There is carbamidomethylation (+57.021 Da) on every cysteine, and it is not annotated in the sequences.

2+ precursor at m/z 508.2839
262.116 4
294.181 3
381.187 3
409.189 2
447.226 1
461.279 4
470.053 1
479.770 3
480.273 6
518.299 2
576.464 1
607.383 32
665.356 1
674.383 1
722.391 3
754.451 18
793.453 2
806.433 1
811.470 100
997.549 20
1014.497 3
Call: GFGFVK(hib)FK (0.90)
Monoisotopic mass: 1014.5539 Da
Explained intensity: 81%
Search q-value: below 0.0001
From protein: DAZ-associated protein 1 (Dazap1, Q9JII5)
Residues: 52-59
Taxon: Mus musculus
Stretches of unproven order: V5-K6, F7-K8
Identified fragments: 294.181 [y2], 607.383 [y4], 754.451 [y5], 811.470 [y6], 479.770 [y7^2], 262.116 [b3], 409.189 [b4], 722.391 [b6], 461.279 [int(FVK(hib))], 518.299 [int(GFVK(hib))]

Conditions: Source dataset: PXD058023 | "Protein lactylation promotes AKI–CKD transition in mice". The analysed material came from Mus musculus. Sample details: material: kidney. Protease for the digest: trypsin. Which instrument? timsTOF Pro. Where isotope peaks gave a fragment's charge, it was converted to its singly charged m/z.